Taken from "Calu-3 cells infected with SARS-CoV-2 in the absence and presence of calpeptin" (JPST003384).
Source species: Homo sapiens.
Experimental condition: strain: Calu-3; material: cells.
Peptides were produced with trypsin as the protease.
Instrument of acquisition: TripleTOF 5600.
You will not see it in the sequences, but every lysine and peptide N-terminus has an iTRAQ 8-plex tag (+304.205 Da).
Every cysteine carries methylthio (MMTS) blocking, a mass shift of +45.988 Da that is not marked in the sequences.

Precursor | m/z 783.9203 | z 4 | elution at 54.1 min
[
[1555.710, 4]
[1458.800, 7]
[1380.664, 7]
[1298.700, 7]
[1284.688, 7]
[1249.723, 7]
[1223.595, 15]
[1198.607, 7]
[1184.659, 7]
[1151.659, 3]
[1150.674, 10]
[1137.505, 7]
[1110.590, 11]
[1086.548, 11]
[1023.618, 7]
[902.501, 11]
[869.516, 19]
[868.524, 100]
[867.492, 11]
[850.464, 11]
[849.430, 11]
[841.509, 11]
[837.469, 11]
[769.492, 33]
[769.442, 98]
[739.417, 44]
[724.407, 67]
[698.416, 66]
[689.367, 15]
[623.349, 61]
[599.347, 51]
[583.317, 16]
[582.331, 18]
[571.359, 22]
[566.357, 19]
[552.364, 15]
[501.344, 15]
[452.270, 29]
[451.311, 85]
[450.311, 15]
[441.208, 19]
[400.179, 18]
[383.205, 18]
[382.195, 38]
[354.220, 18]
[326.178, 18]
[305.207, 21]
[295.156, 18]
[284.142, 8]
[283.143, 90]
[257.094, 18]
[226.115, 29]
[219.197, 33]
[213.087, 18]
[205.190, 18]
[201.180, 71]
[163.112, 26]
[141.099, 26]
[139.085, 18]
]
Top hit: FFVAVPGQVISPQSSSSGTDLTGDK (90%)
Monoisotopic mass: 3131.6600 Da; Mass error: -2.5 ppm; Share of listed intensity explained: 36%; Backbone bonds with an ion: 9 of 24; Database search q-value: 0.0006; Organism: Homo sapiens; Measured neutral mass: 3131.652 Da
Fragment annotation:
ion	m/z
y1	451.311
y4	724.407
y8	1110.590
b2	599.347
b3	698.416
b4	769.442
b5	868.524
b8	1150.674
b9	1249.723
a2	571.359
SPQS internal	400.179